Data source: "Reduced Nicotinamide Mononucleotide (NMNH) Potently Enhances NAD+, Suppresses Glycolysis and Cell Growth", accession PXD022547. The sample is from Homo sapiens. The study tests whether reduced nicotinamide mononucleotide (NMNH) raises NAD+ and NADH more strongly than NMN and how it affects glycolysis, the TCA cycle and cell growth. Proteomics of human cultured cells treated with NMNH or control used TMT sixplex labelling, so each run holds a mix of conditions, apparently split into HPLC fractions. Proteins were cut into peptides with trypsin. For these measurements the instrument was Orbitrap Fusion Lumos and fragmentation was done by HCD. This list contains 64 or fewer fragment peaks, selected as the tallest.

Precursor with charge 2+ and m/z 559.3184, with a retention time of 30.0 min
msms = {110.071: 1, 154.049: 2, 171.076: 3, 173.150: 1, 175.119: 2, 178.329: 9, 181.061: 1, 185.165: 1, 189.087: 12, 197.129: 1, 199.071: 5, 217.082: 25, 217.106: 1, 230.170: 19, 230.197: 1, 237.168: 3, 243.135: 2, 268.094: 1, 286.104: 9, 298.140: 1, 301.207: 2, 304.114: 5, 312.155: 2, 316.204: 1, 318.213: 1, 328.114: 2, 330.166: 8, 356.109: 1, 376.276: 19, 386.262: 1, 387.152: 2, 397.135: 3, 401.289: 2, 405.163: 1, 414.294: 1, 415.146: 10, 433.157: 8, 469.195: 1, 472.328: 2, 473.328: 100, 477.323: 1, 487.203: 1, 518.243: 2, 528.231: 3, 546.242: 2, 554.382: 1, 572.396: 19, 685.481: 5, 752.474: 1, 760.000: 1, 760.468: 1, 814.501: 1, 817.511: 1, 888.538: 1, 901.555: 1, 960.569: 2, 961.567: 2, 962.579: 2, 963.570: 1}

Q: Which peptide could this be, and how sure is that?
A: SESEIVPK(+229.16)
Confidence: high
Alternative assignments: none in contention

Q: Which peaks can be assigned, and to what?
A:
473.33	y2
217.08	b2
230.17	whole tag
376.28	y1
572.40	y3
189.09	a2
415.15	b4-H2O
286.10	b3-H2O
433.16	b4
330.17	SEI internal
304.11	b3
199.07	b2-H2O
685.48	y4
528.23	b5-H2O
312.16	SEI-H2O internal
243.14	EI internal
546.24	b5
518.24	a5
901.56	y6
405.16	a4
197.13	VP internal

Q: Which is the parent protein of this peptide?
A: HBS1-like protein (HBS1L, Q9Y450), residues 154 to 161.

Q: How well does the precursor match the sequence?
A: -0.6 ppm, based on a calculated m/z of 559.3187.

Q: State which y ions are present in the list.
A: y1, y2, y3, y4 and y6.